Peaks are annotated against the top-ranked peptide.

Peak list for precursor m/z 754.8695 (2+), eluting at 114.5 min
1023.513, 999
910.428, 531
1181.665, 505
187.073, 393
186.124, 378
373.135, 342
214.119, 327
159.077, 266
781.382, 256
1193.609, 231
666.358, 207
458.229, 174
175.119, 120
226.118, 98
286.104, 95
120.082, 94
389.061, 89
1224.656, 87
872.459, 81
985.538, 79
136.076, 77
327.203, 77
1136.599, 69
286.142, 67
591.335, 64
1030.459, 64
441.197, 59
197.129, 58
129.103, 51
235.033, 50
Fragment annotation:
y8: 1023.513
y7: 910.428
b2: 187.073
b4: 373.135
a2: 159.077
y6: 781.382
y10: 1193.609
y5: 666.358
y1: 175.119
immonium Y: 136.076
y9: 1136.599
Proposed sequence: DAEGILEDLQSYR
Reliability: very high
Calculated monoisotopic mass: 1507.7155 Da; Error: +6.0 ppm; Share of listed intensity explained: 58%; Cleavages seen: 8 of 12; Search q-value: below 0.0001; Source protein: CYFIP-related Rac1 interactor B (Cyrib, Q921M7); Measured neutral mass: 1507.724 Da

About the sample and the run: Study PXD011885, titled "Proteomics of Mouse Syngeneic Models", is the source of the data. Organism(s): Mus musculus. The sample: strain: RENCA; tumor type: renal cancer; extract: membrane-enriched fraction. The digestion used trypsin. Peptides were fragmented with HCD and the spectra were recorded on Q Exactive.